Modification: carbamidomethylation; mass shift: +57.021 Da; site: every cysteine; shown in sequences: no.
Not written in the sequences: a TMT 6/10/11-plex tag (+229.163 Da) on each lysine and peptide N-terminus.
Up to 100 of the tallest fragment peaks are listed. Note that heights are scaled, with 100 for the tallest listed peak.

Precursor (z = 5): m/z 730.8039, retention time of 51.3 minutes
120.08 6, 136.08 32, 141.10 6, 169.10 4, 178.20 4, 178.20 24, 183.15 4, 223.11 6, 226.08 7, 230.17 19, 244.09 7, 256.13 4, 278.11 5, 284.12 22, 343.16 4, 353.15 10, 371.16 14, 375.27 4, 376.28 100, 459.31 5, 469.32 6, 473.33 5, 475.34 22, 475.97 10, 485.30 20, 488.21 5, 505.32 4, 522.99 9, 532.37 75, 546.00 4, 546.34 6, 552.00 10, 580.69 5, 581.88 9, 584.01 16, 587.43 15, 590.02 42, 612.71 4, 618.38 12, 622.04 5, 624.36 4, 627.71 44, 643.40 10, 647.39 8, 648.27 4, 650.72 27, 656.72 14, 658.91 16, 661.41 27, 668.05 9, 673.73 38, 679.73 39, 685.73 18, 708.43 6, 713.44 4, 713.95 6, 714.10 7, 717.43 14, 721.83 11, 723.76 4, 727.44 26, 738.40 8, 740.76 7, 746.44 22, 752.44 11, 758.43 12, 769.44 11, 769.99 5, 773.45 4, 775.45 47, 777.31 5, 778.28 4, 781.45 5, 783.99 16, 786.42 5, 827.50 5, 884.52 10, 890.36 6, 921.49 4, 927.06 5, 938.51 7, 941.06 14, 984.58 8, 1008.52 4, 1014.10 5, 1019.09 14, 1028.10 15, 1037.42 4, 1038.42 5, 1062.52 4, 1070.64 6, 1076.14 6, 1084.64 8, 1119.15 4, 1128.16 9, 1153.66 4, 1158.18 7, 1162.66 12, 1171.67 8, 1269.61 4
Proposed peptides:
1. KPPRPGAPGHLSNLSSISSPADSYNEGVK | 0.99
Modifications: only the fixed ones
Chemical formula: C152[13C]12H264N41[15N]3O49
Theoretical neutral mass: 3648.9832 Da
Matched intensity: 65%
Taxon: Mus musculus
Neutral mass: 3648.983 Da
Marked peaks: 136.08 Y immonium, 141.10 AP-CO internal, 169.10 AP internal, 226.08 NE-H2O internal, 230.17 cleaved tag, 244.09 NE internal, 256.13 SPA internal, 278.11 YN internal, 284.12 PAD internal, 343.16 SSPA internal, 371.16 SPAD internal, 376.28 y1, 469.32 b4++, 475.34 y2, 485.30 b10+++, 522.99 b11+++, 532.37 y3, 552.00 b12+++, 581.88 b7++, 587.43 b1, 590.02 b13+++, 627.71 b14+++, 643.40 y4-H2O, 648.27 PADSYN internal, 656.72 b15+++, 658.91 b9++, 661.41 y4, 685.73 b16+++, 727.44 b10++, 752.44 b18+++, 758.43 y5-NH3, 775.45 y5, 781.45 b19+++, 783.99 b11++, 827.50 b12++, 884.52 b13++, 921.49 y6-NH3, 938.51 y6, 941.06 b14++, 984.58 b15++, 1008.52 y7-NH3, 1019.09 b16-H2O++, 1028.10 b16++, 1084.64 b17++, 1119.15 b18-H2O++, 1128.16 b18++, 1162.66 b19-H2O++, 1171.67 b19++

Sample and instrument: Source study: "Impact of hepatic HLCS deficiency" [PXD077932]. Sample: Mus musculus. The sample: run type: fraction series; material: liver; genotype: Hlcs floxed; time: 24 h fasted; tmt mix: eGFP-injected control and iCre-injected Hlcs liver knockout; fraction: 10. Proteolytic enzyme: trypsin. MS2 spectra: HCD, acquired on Orbitrap Fusion Lumos.